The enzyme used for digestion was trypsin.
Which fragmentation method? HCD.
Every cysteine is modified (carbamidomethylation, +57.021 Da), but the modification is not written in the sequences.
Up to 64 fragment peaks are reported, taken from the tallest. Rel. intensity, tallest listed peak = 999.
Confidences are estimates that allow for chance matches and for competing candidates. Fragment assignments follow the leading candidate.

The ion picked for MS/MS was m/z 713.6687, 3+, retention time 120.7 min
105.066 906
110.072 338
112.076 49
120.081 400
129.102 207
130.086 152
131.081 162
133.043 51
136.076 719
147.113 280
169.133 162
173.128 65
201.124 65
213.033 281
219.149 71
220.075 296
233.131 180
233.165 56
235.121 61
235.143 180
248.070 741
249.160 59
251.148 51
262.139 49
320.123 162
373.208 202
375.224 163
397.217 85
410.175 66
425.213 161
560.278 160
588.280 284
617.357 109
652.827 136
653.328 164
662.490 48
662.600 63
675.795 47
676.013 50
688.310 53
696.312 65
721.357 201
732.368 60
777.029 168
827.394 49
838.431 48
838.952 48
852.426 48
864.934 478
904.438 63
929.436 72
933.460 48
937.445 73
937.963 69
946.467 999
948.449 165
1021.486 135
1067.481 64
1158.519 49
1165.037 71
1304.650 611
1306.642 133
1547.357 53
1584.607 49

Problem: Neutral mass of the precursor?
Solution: Result 2137.984 Da; calc: (m/z − 1.00728) × 3.

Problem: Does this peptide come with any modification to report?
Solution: None to report.

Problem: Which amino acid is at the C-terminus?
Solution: Lysine (K)

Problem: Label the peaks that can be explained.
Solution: 110.07 -> H immonium, 129.10 -> y(1)-H2O, 130.09 -> y(1)-NH3, 133.04 -> C(cam) immonium, 136.08 -> Y immonium, 147.11 -> y(1), 173.13 -> internal SL-CO, 201.12 -> internal SL, 220.08 -> a(2), 235.12 -> internal HP, 248.07 -> b(2), 251.15 -> internal LH, 262.14 -> y(2), 375.22 -> y(3), 425.21 -> internal SSLH, 617.36 -> y(5), 652.83 -> y(12)^2+, 653.33 -> y(12)^2+ M+1, 721.36 -> y(13)^2+, 732.37 -> y(6), 864.93 -> y(16)^2+, 937.45 -> y(17)-H2O^2+, 937.96 -> y(17)-NH3^2+, 946.47 -> y(17)^2+, 1304.65 -> y(12)

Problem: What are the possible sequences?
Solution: SCYSSLHPTSSSIDLELDK, probability 99%

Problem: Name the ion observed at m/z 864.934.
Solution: m/z: 864.934 | Ion: y(16)^2+ | Description: the last 16 residues (SSLHPTSSSIDLELDK), charge 2+

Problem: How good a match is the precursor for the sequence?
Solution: The mass error is +0.2 ppm, as the calculated m/z is 713.6685.

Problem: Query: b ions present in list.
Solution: b2.